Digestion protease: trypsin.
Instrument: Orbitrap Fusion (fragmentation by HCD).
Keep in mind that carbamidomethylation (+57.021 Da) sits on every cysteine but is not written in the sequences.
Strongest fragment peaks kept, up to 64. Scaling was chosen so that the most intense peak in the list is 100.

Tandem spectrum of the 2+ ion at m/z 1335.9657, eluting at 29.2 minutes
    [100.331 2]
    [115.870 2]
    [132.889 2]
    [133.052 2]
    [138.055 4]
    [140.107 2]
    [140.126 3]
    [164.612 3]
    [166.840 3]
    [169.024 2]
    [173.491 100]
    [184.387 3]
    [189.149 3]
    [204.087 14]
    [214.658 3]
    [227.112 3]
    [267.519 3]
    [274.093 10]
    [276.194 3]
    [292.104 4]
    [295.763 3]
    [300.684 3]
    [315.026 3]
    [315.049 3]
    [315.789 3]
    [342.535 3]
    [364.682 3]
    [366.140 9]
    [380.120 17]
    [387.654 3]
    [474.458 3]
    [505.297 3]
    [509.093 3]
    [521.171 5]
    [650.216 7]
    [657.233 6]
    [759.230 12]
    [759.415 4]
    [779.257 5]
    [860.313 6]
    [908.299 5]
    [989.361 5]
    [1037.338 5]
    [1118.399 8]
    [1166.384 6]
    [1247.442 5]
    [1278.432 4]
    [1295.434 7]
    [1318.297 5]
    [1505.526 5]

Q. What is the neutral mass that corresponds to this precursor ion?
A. The m/z less the proton mass (1.00728), all multiplied by 2, is 2669.917 Da.

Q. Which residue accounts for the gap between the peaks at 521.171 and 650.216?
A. Subtraction gives 129.045, which matches the residue mass of glutamate (E) (129.043).

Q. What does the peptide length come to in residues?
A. The peptide has 21 residues.

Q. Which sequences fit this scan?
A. VEEEDEEEEEEEEEEEEEEDE
P(correct): 99%

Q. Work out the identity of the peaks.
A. y4 (521.17), y5 (650.22), y6 (779.26), b7 (860.31), y7 (908.30), b8 (989.36), y8 (1037.34), b9 (1118.40), y9 (1166.38), b10 (1247.44), y10 (1295.43), b12 (1505.53)